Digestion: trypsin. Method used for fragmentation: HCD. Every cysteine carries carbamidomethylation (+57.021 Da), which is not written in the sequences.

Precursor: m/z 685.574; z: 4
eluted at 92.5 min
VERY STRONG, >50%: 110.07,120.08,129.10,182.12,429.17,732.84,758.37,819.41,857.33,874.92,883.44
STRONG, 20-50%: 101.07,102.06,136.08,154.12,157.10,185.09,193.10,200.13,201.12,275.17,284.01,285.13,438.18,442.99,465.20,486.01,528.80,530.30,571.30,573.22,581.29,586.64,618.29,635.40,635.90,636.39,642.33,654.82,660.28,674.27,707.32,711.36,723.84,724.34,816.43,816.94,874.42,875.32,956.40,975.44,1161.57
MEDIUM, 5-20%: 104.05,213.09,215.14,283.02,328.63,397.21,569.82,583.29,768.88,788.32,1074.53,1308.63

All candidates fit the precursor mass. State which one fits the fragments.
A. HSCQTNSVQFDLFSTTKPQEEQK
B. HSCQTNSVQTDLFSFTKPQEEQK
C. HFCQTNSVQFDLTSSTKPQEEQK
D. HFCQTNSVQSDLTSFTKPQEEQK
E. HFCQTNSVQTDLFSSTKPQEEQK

HFCQTNSVQTDLFSSTKPQEEQK, choice E.

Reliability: near certain
Labelled peaks:
ion	m/z
y6+	758.37
F immonium	120.08
y15++	883.44
H immonium	110.07
y14++	819.41
y15-NH3++	874.92
y1-H2O+	129.10
b7-H2O+	857.33
b7-H2O++	429.17
b7++	438.18
y10+	1161.57
y11++	654.82
E immonium	102.06
b4+	573.22
b2+	285.13
y12++	711.36
b12-H2O++	707.32
b5+	674.27
Q immonium	101.07
y15-H2O++	874.42
y10++	581.29
b8-H2O+	956.40
y2+	275.17
y11+	1308.63
b6+	788.32
b5-H2O++	328.63
y9+	1074.53
y13++	768.88